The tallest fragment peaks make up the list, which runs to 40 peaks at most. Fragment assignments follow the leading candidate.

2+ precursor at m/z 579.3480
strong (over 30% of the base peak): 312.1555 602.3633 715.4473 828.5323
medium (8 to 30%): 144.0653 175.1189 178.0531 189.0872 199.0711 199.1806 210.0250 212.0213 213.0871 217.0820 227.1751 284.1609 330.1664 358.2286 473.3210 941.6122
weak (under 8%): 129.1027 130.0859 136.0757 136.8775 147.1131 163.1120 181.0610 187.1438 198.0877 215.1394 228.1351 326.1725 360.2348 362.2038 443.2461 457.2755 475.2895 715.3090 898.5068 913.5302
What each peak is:
175.1189 → y_1
602.3633 → y_5
715.4473 → y_6
358.2286 → y_6^2
828.5323 → y_7
941.6122 → y_8
217.0820 → b_2
330.1664 → b_3
443.2461 → b_4
199.0711 → b_2-H2O
312.1555 → b_3-H2O
189.0872 → a_2
199.1806 → int(LI-CO)
227.1751 → int(LI)
Candidate peptides:
1. SELIIKDALR	99%
Chemical formula: C51H92N14O16 | Calculated monoisotopic mass: 1156.6816 Da | Share of listed intensity explained: 69% | From protein: Titin (TTN, Q8WZ42)

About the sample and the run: The sample was digested using trypsin. Acquired on Q Exactive with HCD.